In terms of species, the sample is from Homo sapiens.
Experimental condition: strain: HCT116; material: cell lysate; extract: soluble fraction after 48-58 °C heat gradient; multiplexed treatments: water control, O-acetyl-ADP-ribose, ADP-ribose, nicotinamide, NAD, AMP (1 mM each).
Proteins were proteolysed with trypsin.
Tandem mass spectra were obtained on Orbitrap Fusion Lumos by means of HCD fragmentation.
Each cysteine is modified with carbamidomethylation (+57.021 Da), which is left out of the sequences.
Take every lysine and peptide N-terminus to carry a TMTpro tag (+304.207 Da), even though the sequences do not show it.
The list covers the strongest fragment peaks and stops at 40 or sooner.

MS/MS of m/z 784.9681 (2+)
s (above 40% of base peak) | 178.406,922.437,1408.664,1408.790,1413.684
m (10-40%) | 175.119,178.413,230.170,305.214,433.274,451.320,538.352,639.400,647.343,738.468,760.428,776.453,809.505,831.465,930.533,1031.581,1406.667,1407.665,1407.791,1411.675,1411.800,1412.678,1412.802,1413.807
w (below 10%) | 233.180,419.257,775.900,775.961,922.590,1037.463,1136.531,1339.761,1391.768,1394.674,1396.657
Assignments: 451.32 [y1+] | 538.35 [y2+] | 639.40 [y3+] | 738.47 [y4+] | 809.51 [y5+] | 922.59 [y6+] | 419.26 [b1+] | 647.34 [b3+] | 760.43 [b4+] | 831.47 [b5+] | 930.53 [b6+] | 1031.58 [b7+] | 775.96 [parent-H2O++] | 776.45 [parent-NH3++] | 305.21 [intact tag]
Peptide: NNNLAVTSK - 99%
PTMs: only the fixed ones
Molecular formula: C55[13C]14H119N15[15N]4O21
Precursor error: +2.4 ppm
Matched intensity: 33%
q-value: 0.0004
Protein match: V-type proton ATPase subunit C 1 (ATP6V1C1, P21283)
Residues: 29-37